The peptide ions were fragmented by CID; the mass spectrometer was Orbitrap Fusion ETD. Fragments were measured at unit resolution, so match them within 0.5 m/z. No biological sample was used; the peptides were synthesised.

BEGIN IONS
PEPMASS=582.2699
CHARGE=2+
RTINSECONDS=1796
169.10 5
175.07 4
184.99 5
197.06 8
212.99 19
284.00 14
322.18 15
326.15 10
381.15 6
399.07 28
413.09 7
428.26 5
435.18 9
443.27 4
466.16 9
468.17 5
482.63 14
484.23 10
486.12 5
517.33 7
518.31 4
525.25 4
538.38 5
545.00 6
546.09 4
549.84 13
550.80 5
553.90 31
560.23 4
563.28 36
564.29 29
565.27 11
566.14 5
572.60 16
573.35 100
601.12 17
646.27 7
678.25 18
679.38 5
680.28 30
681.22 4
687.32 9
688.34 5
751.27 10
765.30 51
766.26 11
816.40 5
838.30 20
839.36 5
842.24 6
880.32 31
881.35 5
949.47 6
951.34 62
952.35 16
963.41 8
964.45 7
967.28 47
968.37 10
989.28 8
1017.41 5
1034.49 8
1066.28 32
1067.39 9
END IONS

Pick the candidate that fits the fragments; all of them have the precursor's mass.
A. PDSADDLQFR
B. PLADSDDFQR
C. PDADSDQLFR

Option C: PDADSDQLFR.

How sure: near certain, 99%
Peak annotations: 175.07 y1 | 322.18 y2 | 435.18 y3 | 563.28 y4 | 678.25 y5 | 765.30 y6 | 880.32 y7 | 951.34 y8 | 1066.28 y9 | 212.99 b2 | 284.00 b3 | 399.07 b4 | 486.12 b5 | 601.12 b6 | 842.24 b8 | 989.28 b9 | 381.15 b4-H2O | 468.17 b5-H2O | 184.99 a2 | 573.35 parent-H2O^2 | 679.38 y5+i | 766.26 y6+i | 881.35 y7+i | 952.35 y8+i | 1067.39 y9+i